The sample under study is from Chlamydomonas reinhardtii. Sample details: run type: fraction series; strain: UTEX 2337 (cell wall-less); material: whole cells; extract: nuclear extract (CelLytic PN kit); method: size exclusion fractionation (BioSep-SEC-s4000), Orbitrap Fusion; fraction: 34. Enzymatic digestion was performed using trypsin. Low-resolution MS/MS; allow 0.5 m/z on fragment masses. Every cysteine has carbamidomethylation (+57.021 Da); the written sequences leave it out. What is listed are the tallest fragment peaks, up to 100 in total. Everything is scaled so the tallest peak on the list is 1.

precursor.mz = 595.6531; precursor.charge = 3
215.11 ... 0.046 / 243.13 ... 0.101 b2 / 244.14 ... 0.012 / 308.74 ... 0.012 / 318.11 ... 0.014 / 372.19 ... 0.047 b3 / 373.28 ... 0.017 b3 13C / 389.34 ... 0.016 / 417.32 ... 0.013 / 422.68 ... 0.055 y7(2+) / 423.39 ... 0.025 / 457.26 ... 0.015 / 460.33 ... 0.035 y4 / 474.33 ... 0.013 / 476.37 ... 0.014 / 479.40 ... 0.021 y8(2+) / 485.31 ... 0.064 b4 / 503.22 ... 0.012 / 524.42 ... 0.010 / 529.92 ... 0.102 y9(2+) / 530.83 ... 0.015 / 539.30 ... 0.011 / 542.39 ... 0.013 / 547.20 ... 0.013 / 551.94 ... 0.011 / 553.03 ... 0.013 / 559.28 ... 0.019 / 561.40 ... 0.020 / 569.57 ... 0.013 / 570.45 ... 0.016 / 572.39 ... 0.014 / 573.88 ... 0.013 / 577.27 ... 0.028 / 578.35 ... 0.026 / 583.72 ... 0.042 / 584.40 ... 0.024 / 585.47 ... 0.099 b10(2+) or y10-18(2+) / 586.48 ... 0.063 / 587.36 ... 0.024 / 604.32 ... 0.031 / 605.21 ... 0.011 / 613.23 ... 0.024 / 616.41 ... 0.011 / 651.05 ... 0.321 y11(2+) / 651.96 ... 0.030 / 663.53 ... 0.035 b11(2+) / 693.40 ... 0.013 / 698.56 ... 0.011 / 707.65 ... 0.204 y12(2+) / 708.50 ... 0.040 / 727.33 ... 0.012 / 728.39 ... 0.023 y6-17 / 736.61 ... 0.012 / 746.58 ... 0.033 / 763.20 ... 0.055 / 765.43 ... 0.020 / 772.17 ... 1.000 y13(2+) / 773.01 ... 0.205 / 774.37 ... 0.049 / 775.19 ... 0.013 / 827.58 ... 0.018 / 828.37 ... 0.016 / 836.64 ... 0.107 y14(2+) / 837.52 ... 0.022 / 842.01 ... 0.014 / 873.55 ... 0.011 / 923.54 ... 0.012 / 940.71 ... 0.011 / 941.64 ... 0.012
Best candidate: LEELLETLVERPMGR
Match confidence: 99%
Monoisotopic mass: 1783.9502 Da; Share of listed intensity explained: 64%; Protein: Phosphate acetyltransferase (CHLRE_17g699000v5, A0A2K3CNT9); Protein positions: 312-326; Species: Chlamydomonas reinhardtii; Observed mass: 1783.937 Da